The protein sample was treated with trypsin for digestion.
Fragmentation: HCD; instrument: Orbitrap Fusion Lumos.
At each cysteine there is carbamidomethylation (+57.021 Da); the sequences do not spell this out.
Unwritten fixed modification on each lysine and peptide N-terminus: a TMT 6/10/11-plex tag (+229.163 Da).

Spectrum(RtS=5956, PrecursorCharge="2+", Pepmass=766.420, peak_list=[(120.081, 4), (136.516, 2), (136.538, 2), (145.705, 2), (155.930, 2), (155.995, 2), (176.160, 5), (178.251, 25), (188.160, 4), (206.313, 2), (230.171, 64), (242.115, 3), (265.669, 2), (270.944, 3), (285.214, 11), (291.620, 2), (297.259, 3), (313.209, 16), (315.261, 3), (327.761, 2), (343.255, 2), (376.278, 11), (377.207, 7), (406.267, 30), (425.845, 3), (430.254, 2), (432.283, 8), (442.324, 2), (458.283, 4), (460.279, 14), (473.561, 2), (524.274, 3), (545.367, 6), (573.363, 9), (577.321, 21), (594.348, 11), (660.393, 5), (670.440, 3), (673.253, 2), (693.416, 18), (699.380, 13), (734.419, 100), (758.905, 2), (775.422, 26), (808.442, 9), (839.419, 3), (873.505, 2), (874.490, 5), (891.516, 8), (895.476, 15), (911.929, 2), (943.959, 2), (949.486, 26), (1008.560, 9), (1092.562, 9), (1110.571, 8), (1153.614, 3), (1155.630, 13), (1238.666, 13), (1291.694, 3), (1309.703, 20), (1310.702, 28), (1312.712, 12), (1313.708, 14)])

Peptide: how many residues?
Residues: 8.

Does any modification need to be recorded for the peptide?
Yes; oxidation on M1 and dioxidation on W7.

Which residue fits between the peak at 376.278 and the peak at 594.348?
The residue matching the gap of 218.070 is tryptophan (W) with dioxidation, residue mass 218.069.

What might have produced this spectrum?
- M[Oxidation]FLSDVW[Dioxidation]K	good, 90%

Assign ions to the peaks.
ion	m/z
imm. F	120.081
tag ion	230.171
y1	376.278
b1	377.207
b2-CH4SO	460.279
b2	524.274
b3-CH4SO	573.363
y2-NH3	577.321
y2	594.348
b4-CH4SO	660.393
y3	693.416
precursor-CH4SO++	734.419
b5-CH4SO	775.422
y4	808.442
b5	839.419
b6-CH4SO	874.490
y5	895.476
y6	1008.560
b7-CH4SO	1092.562
y7	1155.630

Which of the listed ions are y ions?
y1, y2, y3, y4, y5, y6 and y7.